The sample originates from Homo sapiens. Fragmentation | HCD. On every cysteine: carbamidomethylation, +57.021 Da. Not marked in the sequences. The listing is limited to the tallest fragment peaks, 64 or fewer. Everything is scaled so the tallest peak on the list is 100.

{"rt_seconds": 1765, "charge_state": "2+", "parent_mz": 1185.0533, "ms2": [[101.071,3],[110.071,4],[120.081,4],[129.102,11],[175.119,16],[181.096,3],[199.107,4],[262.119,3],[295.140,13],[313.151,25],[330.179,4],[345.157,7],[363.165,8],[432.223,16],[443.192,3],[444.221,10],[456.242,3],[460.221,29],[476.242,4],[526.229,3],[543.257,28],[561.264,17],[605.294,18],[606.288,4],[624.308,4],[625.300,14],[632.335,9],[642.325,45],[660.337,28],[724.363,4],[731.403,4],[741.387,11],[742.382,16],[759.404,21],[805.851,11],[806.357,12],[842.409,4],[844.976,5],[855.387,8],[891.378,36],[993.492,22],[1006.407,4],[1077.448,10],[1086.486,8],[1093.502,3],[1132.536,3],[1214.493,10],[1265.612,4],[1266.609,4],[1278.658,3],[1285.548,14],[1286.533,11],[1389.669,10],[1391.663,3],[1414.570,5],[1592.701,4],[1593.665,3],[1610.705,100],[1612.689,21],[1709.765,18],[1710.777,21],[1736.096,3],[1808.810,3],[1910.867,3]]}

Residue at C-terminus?
The residue is arginine (R).

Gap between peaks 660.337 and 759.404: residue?
Delta = 99.067; match: valine (V) (residue mass 99.068).

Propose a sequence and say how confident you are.
PTNFTVVPVEAHADGGGDETAER
Confidence: firm

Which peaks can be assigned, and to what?
110.071 immonium H | 120.081 immonium F | 175.119 y1 | 181.096 b2-H2O | 199.107 b2 | 262.119 internal NF | 295.140 b3-H2O | 313.151 b3 | 345.157 internal TNF-H2O | 363.165 internal TNF | 432.223 a4 | 443.192 b4-NH3 | 460.221 b4 | 476.242 y4 | 543.257 b5-H2O | 561.264 b5 | 605.294 y5 | 632.335 a6 | 642.325 b6-H2O | 660.337 b6 | 731.403 a7 | 741.387 b7-H2O | 742.382 b7-NH3 | 759.404 b7 | 805.851 y16 2+ | 806.357 y16 2+ M+1 | 855.387 y17 2+ | 891.378 y9 | 1006.407 y10 | 1077.448 y11 | 1214.493 y12 | 1285.548 y13 | 1414.570 y14 | 1592.701 y16-H2O | 1593.665 y16-NH3 | 1610.705 y16 | 1709.765 y17 | 1710.777 y17 M+1 | 1808.810 y18

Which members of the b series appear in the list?
b2, b3, b4, b5, b6 and b7.

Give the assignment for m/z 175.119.
The signal at m/z 175.119 is annotated y1: the last residue (R), charge 1+.

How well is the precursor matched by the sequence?
Calculation gives m/z 1185.0538, hence an error of -0.5 ppm.

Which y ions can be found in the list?
y1, y4, y5, y9, y10, y11, y12, y13, y14, y16, y17 and y18.